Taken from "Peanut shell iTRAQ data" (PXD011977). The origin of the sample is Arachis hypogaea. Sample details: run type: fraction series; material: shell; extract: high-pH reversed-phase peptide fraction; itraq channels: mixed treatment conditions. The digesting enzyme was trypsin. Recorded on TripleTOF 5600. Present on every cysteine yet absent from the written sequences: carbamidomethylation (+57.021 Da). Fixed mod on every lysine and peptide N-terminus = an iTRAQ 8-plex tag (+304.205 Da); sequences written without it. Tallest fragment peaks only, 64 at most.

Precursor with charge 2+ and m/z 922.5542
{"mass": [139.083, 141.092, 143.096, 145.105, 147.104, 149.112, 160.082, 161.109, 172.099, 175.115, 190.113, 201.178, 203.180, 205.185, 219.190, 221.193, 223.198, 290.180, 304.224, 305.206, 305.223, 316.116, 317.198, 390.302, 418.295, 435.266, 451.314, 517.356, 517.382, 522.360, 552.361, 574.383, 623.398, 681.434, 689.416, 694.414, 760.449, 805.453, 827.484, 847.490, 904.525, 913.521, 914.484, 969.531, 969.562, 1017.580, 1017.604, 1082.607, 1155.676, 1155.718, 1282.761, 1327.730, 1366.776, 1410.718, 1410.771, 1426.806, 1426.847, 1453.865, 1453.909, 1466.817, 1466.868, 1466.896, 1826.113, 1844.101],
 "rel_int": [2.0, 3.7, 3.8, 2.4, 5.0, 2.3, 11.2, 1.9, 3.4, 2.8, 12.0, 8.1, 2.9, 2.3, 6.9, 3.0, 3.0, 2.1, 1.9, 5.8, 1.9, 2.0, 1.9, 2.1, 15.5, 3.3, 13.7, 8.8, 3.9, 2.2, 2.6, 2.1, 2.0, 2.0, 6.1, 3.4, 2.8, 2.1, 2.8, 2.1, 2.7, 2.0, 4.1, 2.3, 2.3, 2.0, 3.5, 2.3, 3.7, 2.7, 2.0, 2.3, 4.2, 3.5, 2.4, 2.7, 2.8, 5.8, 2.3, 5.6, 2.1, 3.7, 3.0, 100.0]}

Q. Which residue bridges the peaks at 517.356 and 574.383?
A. Gap 57.027: glycine (G), residue mass 57.021.

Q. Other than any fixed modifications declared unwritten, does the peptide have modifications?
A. No, none.

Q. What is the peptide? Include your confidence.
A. LVGDASGLFGATK (prob. 0.99)

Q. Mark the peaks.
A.
451.314: y1
552.361: y2
623.398: y3
827.484: y5
1155.676: y9
1327.730: y11
1426.806: y12
418.295: b1
517.356: b2
574.383: b3
689.416: b4
760.449: b5
847.490: b6
1017.580: b8
390.302: a1
913.521: p-H2O^2+

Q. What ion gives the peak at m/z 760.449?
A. The signal at m/z 760.449 is annotated b5: the first 5 residues (LVGDA), charge 1+.

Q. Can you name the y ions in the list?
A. y1, y2, y3, y5, y9, y11 and y12.